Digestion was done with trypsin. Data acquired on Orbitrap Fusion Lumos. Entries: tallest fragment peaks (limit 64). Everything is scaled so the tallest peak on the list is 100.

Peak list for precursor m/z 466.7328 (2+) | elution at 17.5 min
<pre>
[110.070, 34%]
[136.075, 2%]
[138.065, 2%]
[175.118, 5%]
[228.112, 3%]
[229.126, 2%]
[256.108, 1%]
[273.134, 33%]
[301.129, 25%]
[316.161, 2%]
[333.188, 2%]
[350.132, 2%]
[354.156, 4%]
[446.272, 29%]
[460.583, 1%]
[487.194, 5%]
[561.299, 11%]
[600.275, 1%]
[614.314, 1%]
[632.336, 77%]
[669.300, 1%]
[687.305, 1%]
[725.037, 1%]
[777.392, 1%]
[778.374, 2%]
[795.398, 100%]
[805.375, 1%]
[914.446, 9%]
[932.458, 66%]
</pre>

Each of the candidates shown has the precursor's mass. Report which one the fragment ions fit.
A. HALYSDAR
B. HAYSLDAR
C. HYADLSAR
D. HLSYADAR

C; HYADLSAR. Matched b and y ions stand at 3 for A, 4 for B, 10 for C and 3 for D.

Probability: 0.99
Fragment ions: 110.070 (immonium H), 136.075 (immonium Y), 175.118 (y1), 229.126 (y2-NH3), 273.134 (a2), 301.129 (b2), 316.161 (y3-NH3), 333.188 (y3), 350.132 (int YAD), 354.156 (b3-H2O), 446.272 (y4), 487.194 (b4), 561.299 (y5), 600.275 (b5), 632.336 (y6), 669.300 (b6-H2O), 687.305 (b6), 777.392 (y7-H2O), 778.374 (y7-NH3), 795.398 (y7), 932.458 (precursor)